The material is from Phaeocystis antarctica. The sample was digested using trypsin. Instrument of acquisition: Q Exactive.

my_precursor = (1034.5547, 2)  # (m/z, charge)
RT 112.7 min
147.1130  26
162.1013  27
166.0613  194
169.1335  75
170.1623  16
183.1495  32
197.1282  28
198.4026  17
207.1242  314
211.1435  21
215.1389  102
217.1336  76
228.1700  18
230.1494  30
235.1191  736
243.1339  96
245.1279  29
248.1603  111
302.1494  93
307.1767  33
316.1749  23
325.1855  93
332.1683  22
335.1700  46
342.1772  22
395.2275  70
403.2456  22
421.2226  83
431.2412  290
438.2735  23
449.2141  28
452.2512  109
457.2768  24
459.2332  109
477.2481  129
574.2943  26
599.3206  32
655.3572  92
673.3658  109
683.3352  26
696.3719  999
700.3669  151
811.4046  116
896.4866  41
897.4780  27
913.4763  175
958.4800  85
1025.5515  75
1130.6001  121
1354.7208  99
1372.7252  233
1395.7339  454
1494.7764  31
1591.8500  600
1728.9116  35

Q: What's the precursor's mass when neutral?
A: 2067.095 Da [(m/z − 1.00728) × 2].

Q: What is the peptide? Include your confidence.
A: {"GGIPHPVPLELFDPFGFTK": 0.99}

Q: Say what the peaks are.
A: y1 147.1130, y2-H2O 230.1494, y2 248.1603, int PFG 302.1494, b4-H2O 307.1767, b4 325.1855, y3 395.2275, int PHPV 431.2412, y4 452.2512, y5 599.3206, y6 696.3719, y7 811.4046, y8 958.4800, prec-H2O++ 1025.5515, b13-H2O 1354.7208, b13 1372.7252

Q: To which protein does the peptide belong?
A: Chlorophyll a-b binding protein, chloroplastic (PANT1444_LOCUS2378, A0A7S0E0K2), residues 69 to 87.